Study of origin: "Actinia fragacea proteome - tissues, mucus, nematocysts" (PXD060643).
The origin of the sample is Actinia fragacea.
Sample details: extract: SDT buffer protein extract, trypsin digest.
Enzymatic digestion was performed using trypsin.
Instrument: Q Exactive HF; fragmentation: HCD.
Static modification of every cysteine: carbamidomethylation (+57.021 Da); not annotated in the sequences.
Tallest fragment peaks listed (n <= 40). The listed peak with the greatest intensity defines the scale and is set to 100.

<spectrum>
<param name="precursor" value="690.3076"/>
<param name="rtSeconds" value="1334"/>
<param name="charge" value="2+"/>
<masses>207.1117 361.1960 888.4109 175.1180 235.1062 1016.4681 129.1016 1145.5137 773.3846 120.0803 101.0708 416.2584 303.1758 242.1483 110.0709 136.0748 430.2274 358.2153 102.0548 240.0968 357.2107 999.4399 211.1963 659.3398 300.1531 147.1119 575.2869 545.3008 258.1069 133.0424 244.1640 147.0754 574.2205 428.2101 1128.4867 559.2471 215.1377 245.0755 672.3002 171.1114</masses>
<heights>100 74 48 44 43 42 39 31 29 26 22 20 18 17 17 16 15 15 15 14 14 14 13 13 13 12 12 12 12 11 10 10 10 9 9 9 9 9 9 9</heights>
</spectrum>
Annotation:
| m/z | ion |
|---|---|
| 175.12 | y1 +R |
| 303.18 | y2 +Q |
| 416.26 | y3 +L |
| 545.30 | y4 +E |
| 659.34 | y5 +N |
| 773.38 | y6 +N |
| 888.41 | y7 +D |
| 1016.47 | y8 +Q |
| 1145.51 | y9 +E |
| 235.11 | b2 +SF |
| 999.44 | y8-17 |
| 1128.49 | y9-17 |
| 207.11 | a2 |
| 240.10 | internal EQ-18 |
| 242.15 | internal LQ |
| 258.11 | internal EQ |
| 101.07 | imm(Q) |
| 102.05 | imm(E) |
| 120.08 | imm(F) |
Sequence: SFEQDNNELQR [99%]
Formula: C56H86N18O23
Theoretical neutral mass: 1378.6113 Da
Error: -7.7 ppm
Backbone bonds with an ion: 9 of 10
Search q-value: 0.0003
Peptide ends: one end was not made by the enzyme
Order taken from the database: S1-F2